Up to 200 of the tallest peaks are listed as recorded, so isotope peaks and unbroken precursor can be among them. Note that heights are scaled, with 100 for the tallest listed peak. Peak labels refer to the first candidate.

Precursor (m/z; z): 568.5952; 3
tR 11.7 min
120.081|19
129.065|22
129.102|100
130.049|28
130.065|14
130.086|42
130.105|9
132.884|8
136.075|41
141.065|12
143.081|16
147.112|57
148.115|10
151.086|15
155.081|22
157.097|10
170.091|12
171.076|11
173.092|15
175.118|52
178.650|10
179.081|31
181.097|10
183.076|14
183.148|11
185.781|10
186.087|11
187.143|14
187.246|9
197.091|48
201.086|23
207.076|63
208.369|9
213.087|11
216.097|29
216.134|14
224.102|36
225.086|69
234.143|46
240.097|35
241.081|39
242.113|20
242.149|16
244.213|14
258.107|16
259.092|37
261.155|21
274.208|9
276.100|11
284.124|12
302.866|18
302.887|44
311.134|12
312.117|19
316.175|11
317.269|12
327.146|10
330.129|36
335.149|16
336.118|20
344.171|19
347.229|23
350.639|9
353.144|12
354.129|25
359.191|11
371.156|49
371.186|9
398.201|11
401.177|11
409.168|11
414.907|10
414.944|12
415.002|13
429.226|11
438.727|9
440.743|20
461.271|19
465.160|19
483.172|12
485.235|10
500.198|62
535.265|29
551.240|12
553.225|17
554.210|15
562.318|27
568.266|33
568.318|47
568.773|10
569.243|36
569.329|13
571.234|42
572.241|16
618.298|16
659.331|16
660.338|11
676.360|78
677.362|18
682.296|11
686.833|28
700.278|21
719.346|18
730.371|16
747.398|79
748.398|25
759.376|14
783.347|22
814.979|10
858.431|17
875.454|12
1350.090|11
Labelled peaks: 147.11 [y1 +K], 234.14 [y2 +S], 347.23 [y3 +L], 461.27 [y4 +N], 562.32 [y5 +T], 676.36 [y6 +N], 747.40 [y7 +A], 875.45 [y8 +Q], 171.08 [b1 +[+42.0106]-Q], 242.11 [b2 +A], 371.16 [b3 +E], 500.20 [b4 +E], 571.23 [b5 +A], 700.28 [b6 +E], 129.10 [y1-H2O], 130.09 [y1-NH3], 216.13 [y2-H2O], 659.33 [y6-NH3], 730.37 [y7-NH3], 858.43 [y8-NH3], 429.23 [y8-H2O(2+)], 224.10 [b2-H2O], 225.09 [b2-NH3], 353.14 [b3-H2O], 354.13 [b3-NH3], 483.17 [b4-NH3], 553.23 [b5-H2O], 554.21 [b5-NH3], 143.08 [a1], 312.12 [int AEE-H2O], 330.13 [int AEE], 401.18 [int ANTN], 148.12 [y1+i], 572.24 [b5+i], 660.34 [y6-NH3+i], 677.36 [y6+i], 748.40 [y7+i]
What it could be:
1) [+42.0106]-QAEEAEEQANTNLSK (confidence 80%)
2) something unlisted (confidence 20%)
Measured neutral mass: 1702.764 Da

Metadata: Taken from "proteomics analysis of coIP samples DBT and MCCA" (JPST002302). The sample was prepared from Mus musculus. Recorded for this sample: treatment: anti-MCCA antibody pull-down. Digestion of the proteins employed trypsin. Instrument: Q Exactive, HCD.